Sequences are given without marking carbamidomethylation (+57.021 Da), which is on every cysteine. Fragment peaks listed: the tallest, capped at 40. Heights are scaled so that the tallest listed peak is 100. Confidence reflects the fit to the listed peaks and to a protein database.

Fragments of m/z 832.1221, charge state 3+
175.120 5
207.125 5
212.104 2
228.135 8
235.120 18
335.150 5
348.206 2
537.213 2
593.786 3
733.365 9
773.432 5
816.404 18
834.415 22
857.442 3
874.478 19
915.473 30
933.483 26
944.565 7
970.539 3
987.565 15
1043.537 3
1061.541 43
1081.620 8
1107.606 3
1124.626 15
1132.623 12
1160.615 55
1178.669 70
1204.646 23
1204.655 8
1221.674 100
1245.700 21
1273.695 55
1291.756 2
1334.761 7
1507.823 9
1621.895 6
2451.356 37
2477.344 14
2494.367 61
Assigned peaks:
m/z 175.120: y1+ +R
m/z 773.432: y6+
m/z 874.478: y7+ +T
m/z 987.565: y8+ +I
m/z 1124.626: y9+ +H
m/z 1221.674: y10+ +P
m/z 1334.761: y11+ +I
m/z 733.365: b7+
m/z 834.415: b8+ +T
m/z 933.483: b9+ +V
m/z 1061.541: b10+ +Q
m/z 1160.615: b11+ +V
m/z 1273.695: b12+ +I
m/z 970.539: y8-NH3+
m/z 1107.606: y9-NH3+
m/z 1204.646: y10-NH3+
m/z 816.404: b8-H2O+
m/z 915.473: b9-H2O+
m/z 1043.537: b10-H2O+
m/z 1132.623: a11+
m/z 1245.700: a12+
m/z 2494.367: precursor+
m/z 207.125: internal PH-CO
m/z 228.135: internal VQ
m/z 235.120: internal PH
m/z 348.206: internal IPH
Putative peptide: RGDYLGATVQVIPHITNAIK[Carbamyl]ER
Estimated confidence: probable, 85%
Alternatives: none close
Mods: carbamylation on K20
Molecular formula: C109H180N34O33
Calculated monoisotopic mass: 2493.3452 Da
Explained intensity: 77%
Bonds covered: 11 of 21
Order not shown by the fragments: R1-A7, N17-E21

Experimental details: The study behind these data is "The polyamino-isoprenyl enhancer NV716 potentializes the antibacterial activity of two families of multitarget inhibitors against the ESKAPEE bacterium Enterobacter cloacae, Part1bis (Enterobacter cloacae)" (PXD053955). The origin of the sample is Enterobacter cloacae. The sample: strain: ATCC 23355; material: cell lysate; extract: streptavidin enrichment of click-labelled proteins. Protease for the digest: trypsin. Measured on Q Exactive Plus. The peak lists were processed by MaxQuant, which moves fragments of known charge to their 1+ m/z.